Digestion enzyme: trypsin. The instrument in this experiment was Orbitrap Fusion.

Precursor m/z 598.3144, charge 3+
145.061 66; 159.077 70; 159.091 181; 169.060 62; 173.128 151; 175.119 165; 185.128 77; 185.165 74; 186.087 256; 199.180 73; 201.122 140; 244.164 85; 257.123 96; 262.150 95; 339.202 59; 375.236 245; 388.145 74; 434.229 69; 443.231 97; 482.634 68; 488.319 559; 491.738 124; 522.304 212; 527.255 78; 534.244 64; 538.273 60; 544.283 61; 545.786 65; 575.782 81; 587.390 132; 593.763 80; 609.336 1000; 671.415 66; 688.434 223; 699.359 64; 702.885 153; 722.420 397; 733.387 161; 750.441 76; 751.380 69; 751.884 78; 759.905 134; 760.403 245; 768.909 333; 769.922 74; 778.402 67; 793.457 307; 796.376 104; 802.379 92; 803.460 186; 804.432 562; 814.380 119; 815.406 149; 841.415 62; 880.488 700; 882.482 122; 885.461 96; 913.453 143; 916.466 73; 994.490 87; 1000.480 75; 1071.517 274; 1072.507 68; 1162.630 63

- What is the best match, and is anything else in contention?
  ANAADRQSVSAISSIFR
Certainty: 0.99

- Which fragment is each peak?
  int SA 159.08
b_2-NH3 169.06
int IS-CO 173.13
y_1 175.12
int AI 185.13
b_2 186.09
int IS 201.12
b_3 257.12
b_10-H2O(2+) 491.74
y_4 522.30
b_11-H2O(2+) 527.26
y_5 609.34
y_6 722.42
y_13(2+) 733.39
y_14-H2O(2+) 759.91
y_14-NH3(2+) 760.40
y_14(2+) 768.91
y_7 793.46
b_8-H2O 796.38
y_15(2+) 804.43
b_8 814.38
y_8 880.49
b_9 913.45
b_10 1000.48
b_11 1071.52

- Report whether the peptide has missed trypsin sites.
  Total missed: 1 (after R6).

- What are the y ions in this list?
  y1, y4, y5, y6, y7, y8, y13, y14 and y15.

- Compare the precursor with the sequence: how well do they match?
  m/z calculated: 598.3149. Resulting error: -0.8 ppm.

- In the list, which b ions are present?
  b2, b3, b8, b9, b10 and b11.